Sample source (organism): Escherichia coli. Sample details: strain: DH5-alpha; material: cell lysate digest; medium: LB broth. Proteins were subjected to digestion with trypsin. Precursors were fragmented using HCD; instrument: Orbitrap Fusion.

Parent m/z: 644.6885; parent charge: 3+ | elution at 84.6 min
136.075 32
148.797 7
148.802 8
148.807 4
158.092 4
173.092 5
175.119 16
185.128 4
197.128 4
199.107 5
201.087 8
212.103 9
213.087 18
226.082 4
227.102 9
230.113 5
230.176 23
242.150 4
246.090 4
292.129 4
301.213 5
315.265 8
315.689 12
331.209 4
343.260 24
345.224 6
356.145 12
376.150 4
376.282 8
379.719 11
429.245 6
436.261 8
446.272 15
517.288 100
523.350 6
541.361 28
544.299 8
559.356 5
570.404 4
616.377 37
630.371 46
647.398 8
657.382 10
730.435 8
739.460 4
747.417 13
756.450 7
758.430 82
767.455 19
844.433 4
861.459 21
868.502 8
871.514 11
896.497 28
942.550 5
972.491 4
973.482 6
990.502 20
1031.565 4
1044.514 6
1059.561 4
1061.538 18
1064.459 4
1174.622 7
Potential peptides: {"(tmt)-ATDIQLAENMGITGLR": "firm, 99%"}
PTMs: a TMT 6/10/11-plex tag on the N-terminus
Monoisotopic mass: 1931.0349 Da
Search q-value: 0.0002
Source protein: Histidine biosynthesis bifunctional protein HisB (hisB, P06987)
Location: 132-147
Precursor neutral mass: 1931.044 Da
Order not shown by the fragments: A1-I4, G14-L15
Peak labels:
y1: 175.12
y3: 345.22
y4: 446.27
y5: 559.36
y6: 616.38
y7: 747.42
y8: 861.46
y9: 990.50
y10: 1061.54
y11: 1174.62
b4: 630.37
b5: 758.43
b6: 871.51
b7: 942.55
y1-NH3: 158.09
y4-NH3: 429.25
y8-NH3: 844.43
y9-H2O: 972.49
y9-NH3: 973.48
y10-NH3: 1044.51
AE-CO internal: 173.09
LA internal: 185.13
AE internal: 201.09
IQ internal: 242.15
NM internal: 246.09